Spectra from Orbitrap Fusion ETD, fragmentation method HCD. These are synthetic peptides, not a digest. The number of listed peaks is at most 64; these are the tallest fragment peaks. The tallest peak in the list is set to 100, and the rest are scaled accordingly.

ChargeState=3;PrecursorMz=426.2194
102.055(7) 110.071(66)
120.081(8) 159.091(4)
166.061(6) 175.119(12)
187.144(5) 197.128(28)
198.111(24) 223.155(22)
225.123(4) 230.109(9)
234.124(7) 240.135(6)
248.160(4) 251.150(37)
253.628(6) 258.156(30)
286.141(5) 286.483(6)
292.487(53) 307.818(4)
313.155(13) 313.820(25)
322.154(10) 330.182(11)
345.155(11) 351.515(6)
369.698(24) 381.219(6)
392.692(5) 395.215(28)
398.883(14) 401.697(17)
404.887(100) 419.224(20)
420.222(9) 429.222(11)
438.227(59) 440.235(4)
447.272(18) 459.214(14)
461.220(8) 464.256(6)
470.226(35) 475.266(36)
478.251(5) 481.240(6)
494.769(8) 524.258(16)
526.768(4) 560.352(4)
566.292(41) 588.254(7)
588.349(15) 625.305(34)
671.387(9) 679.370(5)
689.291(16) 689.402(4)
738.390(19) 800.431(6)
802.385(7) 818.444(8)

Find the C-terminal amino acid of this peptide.
R (arginine).

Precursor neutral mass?
The neutral mass is 1275.636 Da, from (m/z − 1.00728) × 3.

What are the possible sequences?
[-17.0265]-QLIHLTEHM[+15.9949]R - almost certain

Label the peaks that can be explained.
102.055 = imm E | 110.071 = imm H | 175.119 = y1 | 197.128 = a2 | 198.111 = y3-CH4SO^2 | 225.123 = b2 | 230.109 = y3^2 | 258.156 = y2-CH4SO | 313.155 = y5-CH4SO^2 | 313.820 = y7^3 | 322.154 = y2 | 345.155 = y5^2 | 351.515 = y8^3 | 369.698 = y6-CH4SO^2 | 392.692 = y6-H2O^2 | 395.215 = y3-CH4SO | 401.697 = y6^2 | 404.887 = p-CH4SO^3 | 438.227 = y7-CH4SO^2 | 447.272 = a4 | 459.214 = y3 | 461.220 = y7-H2O^2 | 470.226 = y7^2 | 475.266 = b4 | 478.251 = b8^2 | 481.240 = int. HLTE | 494.769 = y8-CH4SO^2 | 524.258 = y4-CH4SO | 526.768 = y8^2 | 560.352 = a5 | 588.254 = y4 | 588.349 = b5 | 625.305 = y5-CH4SO | 671.387 = b6-H2O | 689.402 = b6 | 738.390 = y6-CH4SO | 800.431 = b7-H2O | 802.385 = y6 | 818.444 = b7